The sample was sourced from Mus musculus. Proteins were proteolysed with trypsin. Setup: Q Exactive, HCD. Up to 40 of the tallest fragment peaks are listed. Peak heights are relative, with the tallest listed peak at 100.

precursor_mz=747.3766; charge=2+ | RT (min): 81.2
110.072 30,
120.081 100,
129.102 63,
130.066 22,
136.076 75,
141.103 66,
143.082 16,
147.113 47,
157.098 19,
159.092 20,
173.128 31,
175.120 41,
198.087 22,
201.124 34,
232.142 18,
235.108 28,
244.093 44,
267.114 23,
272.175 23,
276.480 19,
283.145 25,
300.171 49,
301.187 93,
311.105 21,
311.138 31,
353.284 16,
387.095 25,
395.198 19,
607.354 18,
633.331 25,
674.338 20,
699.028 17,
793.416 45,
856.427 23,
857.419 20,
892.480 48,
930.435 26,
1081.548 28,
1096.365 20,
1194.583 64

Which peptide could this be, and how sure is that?
- IWNGMVGELVYGR	0.90

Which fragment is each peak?
175.12: y1
232.14: y2
395.20: y3
607.35: y5
793.42: y7
892.48: y8
1194.58: y11
300.17: b2
1081.55: b10-18
272.18: a2
136.08: immonium Y
159.09: immonium W

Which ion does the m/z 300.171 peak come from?
The ion observed at m/z 300.171 is b2. It represents the first 2 residues (IW), charge 1+.